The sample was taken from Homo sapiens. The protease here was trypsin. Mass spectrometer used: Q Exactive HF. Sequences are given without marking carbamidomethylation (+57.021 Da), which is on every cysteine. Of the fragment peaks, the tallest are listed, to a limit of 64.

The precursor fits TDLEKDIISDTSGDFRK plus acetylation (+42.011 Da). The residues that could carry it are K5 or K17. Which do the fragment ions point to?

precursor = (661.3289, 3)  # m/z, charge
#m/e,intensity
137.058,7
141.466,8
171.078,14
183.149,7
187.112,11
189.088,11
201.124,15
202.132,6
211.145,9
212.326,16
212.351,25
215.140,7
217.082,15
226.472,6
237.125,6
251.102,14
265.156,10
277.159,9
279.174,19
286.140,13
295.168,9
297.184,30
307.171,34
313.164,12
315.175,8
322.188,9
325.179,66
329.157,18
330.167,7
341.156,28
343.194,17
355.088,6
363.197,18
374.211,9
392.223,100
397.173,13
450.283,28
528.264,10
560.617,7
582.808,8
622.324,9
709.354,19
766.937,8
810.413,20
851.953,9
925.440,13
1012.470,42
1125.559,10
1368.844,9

K5 bears the modification, and the peptide is TDLEK(+42.01)DIISDTSGDFRK. y3 at 450.283, y7 at 810.413 and y9 at 1012.470: consistent with K5, not with K17.

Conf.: 99%
Peak annotations: 450.283 -> y3; 810.413 -> y7; 925.440 -> y8; 1012.470 -> y9; 1125.559 -> y10; 217.082 -> b2; 330.167 -> b3; 189.088 -> a2; 528.264 -> int DLEK(+42.01)